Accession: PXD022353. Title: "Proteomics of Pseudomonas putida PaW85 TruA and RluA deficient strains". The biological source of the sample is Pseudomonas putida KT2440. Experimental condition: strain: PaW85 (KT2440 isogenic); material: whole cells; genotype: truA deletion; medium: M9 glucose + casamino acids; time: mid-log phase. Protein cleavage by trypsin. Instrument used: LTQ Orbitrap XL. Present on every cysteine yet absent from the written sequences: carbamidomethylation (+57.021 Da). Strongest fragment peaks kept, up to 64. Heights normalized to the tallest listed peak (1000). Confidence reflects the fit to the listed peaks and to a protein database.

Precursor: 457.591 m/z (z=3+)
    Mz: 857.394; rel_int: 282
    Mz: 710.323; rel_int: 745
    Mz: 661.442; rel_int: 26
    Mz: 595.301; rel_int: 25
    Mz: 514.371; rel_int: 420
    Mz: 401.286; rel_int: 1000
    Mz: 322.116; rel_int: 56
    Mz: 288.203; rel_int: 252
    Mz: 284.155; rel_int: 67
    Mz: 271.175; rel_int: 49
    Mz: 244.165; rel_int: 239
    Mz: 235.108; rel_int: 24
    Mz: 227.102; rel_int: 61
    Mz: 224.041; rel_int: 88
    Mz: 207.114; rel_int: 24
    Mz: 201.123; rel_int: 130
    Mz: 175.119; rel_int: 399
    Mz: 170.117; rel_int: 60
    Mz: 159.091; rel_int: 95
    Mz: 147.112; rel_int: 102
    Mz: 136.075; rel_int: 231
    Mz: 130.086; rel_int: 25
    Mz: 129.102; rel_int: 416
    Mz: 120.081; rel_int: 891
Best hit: FRAGYDFLLLR
Reliability: very strong, 99%
Competing matches: -
PTMs: none
Molecular formula: C66H99N17O15
Observed mass: 1369.751 Da
Order not fixed by the main ion series: F1-Y5
Interpreted peaks:
120.081 → imm. F
136.075 → imm. Y
175.119 → y1
271.175 → y2-NH3
288.203 → y2
401.286 → y3
514.371 → y4
595.301 → b5
661.442 → y5
710.323 → b6
857.394 → b7